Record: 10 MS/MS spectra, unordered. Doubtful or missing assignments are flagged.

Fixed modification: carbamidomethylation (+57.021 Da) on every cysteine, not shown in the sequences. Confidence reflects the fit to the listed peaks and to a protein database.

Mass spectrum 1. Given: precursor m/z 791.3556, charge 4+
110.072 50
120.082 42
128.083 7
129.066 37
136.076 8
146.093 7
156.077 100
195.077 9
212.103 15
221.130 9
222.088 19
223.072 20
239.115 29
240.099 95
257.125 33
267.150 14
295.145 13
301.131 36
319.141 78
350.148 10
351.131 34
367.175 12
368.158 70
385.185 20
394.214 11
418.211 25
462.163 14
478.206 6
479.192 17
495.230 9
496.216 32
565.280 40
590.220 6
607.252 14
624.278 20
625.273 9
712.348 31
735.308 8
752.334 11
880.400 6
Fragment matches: immonium H at 110.072, immonium F at 120.082, immonium Y at 136.076, y1 at 156.077, b2-H2O at 240.099, int. QQ at 257.125, int. FF-CO at 267.150, int. FF at 295.145, y2-H2O at 301.131, y2 at 319.141, b3-H2O at 368.158, int. QQQ at 385.185, int. FFV at 394.214, y3 at 418.211, b4-H2O at 496.216, y4 at 565.280, b5-H2O at 624.278, y5 at 712.348, y13-H2O++ at 735.308, b6-H2O at 752.334, b7-H2O at 880.400
Interpretation: EQQQQQQQQQQKHEDGDSNGTFFVYH (prob. 0.60); alternatively something unlisted (prob. 0.40)

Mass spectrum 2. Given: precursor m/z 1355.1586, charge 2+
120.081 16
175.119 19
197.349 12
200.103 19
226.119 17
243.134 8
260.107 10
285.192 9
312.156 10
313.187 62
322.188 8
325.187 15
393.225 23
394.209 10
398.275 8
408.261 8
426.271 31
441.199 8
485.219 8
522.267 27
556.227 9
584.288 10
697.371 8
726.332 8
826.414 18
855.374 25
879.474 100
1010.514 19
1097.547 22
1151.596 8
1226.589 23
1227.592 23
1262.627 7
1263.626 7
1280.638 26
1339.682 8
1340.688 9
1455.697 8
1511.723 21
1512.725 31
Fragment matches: immonium F at 120.081, y1 at 175.119, int. IE at 243.134, int. VC at 260.107, y2 at 322.188, y3 at 393.225, y4 at 522.267, y7 at 879.474, y8 at 1010.514, y9 at 1097.547, y10 at 1226.589, y10 M+1 at 1227.592, y11 at 1339.682, y11 M+1 at 1340.688, y13 at 1511.723, y13 M+1 at 1512.725
Interpretation: (ac)-QVCVIELGGTVGDIESMPFIEAFR (prob. 0.90)

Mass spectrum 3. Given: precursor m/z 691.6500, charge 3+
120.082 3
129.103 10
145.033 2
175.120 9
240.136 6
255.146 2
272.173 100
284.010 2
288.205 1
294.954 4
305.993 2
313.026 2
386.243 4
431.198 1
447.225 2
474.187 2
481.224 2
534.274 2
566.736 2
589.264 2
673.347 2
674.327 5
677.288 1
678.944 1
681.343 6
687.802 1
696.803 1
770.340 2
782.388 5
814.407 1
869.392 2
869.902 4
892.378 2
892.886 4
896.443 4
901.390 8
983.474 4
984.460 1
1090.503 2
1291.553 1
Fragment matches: immonium F at 120.082, y1 at 175.120, b2-H2O at 240.136, y2-NH3 at 255.146, y2 at 272.173, b3 at 386.243, b8++ at 481.224, y4 at 534.274, b10++ at 589.264, y5 at 681.343, b12-H2O++ at 687.802, b12++ at 696.803, b13++ at 770.340, y6 at 782.388, b7 at 814.407, b15-H2O++ at 892.378, b15-NH3++ at 892.886, y7 at 896.443, b15++ at 901.390, y8 at 983.474, b11 at 1291.553
Interpretation: KEKPSEDM(ox)ESNTFFDPR (prob. 0.99)

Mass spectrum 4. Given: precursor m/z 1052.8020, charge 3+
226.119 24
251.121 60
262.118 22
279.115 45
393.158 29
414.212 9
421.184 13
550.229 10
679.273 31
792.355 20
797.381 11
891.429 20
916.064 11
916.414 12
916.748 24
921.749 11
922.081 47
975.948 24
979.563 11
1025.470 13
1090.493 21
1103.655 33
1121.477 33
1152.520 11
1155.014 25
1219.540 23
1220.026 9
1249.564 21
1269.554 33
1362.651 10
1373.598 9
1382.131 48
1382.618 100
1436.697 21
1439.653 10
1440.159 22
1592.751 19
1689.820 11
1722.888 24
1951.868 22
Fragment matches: int. PQ at 226.119, a2 at 251.121, int. FN at 262.118, b2 at 279.115, b3 at 393.158, y3 at 421.184, y4 at 550.229, y5 at 679.273, y6 at 792.355, y7 at 891.429, y23+++ at 921.749, y23+++ M+1 at 922.081, y16++ at 975.948, y17++ at 1025.470, y9 at 1121.477, y10 at 1249.564, y21++ at 1269.554, y11 at 1362.651, y23-NH3++ at 1373.598, y23++ at 1382.131, y13 at 1592.751
Interpretation: MFNPQTEEEVGWDTEIKDDVIEECNK with an M+1 precursor (prob. 0.90)

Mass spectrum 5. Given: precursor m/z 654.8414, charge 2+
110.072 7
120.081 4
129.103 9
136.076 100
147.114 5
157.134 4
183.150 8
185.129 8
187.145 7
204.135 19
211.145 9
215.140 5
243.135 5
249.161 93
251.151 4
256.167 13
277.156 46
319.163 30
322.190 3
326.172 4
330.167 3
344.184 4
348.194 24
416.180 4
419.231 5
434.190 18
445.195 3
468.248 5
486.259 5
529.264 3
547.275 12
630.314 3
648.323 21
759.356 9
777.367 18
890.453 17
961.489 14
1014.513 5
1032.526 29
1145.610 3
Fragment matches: y1-H2O at 129.103, immonium Y at 136.076, y1 at 147.114, int. LA-CO at 157.134, int. LA at 185.129, int. TL-CO at 187.145, y2 at 204.135, int. TL at 215.140, int. LE at 243.135, a2 at 249.161, int. LAA at 256.167, b2 at 277.156, y3 at 319.163, int. LET-H2O at 326.172, int. TLD at 330.167, int. LET at 344.184, b3 at 348.194, y4-H2O at 416.180, b4 at 419.231, y4 at 434.190, int. TLDN(deam) at 445.195, y5-H2O at 529.264, y5 at 547.275, y6-H2O at 630.314, y6 at 648.323, y7-H2O at 759.356, y7 at 777.367, y8 at 890.453, y9 at 961.489, y10-H2O at 1014.513, y10 at 1032.526, y11 at 1145.610
Interpretation: YLAALETLDN(deam)GK (prob. 0.99)

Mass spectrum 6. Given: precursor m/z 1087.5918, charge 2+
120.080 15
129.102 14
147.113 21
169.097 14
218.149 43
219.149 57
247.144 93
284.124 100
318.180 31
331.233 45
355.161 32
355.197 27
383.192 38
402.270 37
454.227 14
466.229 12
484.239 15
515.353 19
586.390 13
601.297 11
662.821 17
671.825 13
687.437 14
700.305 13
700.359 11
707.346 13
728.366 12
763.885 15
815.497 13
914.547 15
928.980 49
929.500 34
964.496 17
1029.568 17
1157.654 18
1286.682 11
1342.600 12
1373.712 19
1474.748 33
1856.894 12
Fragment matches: immonium F at 120.080, y1-H2O at 129.102, y1 at 147.113, int. AP at 169.097, y2 at 218.149, a2 at 219.149, b2 at 247.144, int. PAD at 284.124, b3 at 318.180, y3 at 331.233, int. APAD at 355.161, int. PADV at 383.192, y4 at 402.270, int. PADVT at 484.239, y5 at 515.353, y6 at 586.390, b6 at 601.297, b13-NH3++ at 671.825, y7 at 687.437, b7 at 700.359, y8 at 815.497
Interpretation: VFAPADVTSEKDVQTALALAK (prob. 0.99)

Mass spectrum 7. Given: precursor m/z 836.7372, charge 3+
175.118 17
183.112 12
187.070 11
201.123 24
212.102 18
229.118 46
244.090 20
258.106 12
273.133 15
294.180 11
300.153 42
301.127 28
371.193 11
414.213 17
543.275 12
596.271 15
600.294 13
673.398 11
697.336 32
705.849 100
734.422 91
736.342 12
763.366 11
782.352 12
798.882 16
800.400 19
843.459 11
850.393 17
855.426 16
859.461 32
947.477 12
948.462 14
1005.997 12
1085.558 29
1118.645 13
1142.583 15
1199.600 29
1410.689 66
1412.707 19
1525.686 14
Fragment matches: a2 at 201.123, b2 at 229.118, b3 at 300.153, b4 at 371.193, y10++ at 543.275, b6-NH3 at 596.271, y12++ at 600.294, y14-NH3++ at 697.336, y14++ at 705.849, y15++ at 763.366, b7-NH3 at 782.352, y16++ at 798.882, y17++ at 855.426, y18++ at 948.462, y14 at 1410.689, y15 at 1525.686
Interpretation: IDAAQNWLADPNGGPEGEEQIRGA (prob. 0.90)

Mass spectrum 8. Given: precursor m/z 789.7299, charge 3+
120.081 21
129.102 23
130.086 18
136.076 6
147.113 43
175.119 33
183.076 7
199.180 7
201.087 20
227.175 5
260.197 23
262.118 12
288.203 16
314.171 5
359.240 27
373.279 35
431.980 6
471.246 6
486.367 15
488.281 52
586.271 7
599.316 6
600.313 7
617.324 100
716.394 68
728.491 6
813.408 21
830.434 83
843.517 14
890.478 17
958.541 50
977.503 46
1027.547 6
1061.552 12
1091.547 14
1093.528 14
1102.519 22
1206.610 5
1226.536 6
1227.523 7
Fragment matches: immonium F at 120.081, immonium Y at 136.076, y1 at 175.119, int. EA-H2O at 183.076, int. EA at 201.087, int. NF at 262.118, y2 at 288.203, int. EAL at 314.171, y3 at 359.240, y4 at 488.281, y5-H2O at 599.316, y5 at 617.324, y6 at 716.394, y7-NH3 at 813.408, y7 at 830.434, y8 at 977.503, y9 at 1091.547
Interpretation: (ac)-EQALYELVKCNFNVEEALR (prob. 0.98)

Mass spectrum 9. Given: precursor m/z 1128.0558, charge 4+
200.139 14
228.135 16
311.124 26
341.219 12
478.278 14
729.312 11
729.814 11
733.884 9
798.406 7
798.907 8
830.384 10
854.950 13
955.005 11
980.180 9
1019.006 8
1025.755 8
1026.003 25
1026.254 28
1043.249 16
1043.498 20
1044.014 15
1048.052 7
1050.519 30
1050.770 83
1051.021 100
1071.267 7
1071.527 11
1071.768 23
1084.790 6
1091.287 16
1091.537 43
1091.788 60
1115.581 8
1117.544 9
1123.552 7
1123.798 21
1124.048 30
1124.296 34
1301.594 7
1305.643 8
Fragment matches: a2 at 200.139, b2 at 228.135, y2 at 311.124, b3 at 341.219, b4 at 478.278, y11++ at 729.312, y11++ M+1 at 729.814, b14++ at 733.884, b15++ at 798.406, b15++ M+1 at 798.907, b16++ at 854.950, b18++ at 955.005, b19++ at 1048.052, y36++++ at 1071.267, y36++++ M+1 at 1071.527, precursor-H2O++++ at 1123.552, precursor-NH3++++ at 1123.798, precursor-NH3++++ M+1 at 1124.048, precursor-NH3++++ M+2 at 1124.296
Interpretation: NIIHGSDSVKSAEKEISLWFKPEELVDYKSCAHDWVYE (prob. 0.90)

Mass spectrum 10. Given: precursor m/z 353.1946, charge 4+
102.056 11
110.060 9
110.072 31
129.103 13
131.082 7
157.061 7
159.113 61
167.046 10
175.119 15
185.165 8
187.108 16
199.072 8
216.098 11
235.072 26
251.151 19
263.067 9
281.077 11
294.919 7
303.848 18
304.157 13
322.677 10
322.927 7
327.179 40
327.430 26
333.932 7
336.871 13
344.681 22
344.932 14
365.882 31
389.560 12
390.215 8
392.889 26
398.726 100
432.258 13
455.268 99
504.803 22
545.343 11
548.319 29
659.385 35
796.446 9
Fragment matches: immonium E at 102.056, immonium H at 110.072, int. SV-CO at 159.113, y1 at 175.119, int. SV at 187.108, a2 at 216.098, int. LH at 251.151, y7+++ at 303.848, y8+++ at 336.871, y9+++ at 365.882, y10+++ at 389.560, y6-NH3++ at 390.215, y6++ at 398.726, y3 at 432.258, y7++ at 455.268, y8++ at 504.803, y4 at 545.343, y9++ at 548.319, y5 at 659.385, y6 at 796.446
Interpretation: NEASVLHNLKER (prob. 0.99)

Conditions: Sample organism: Homo sapiens. Fragmented using HCD.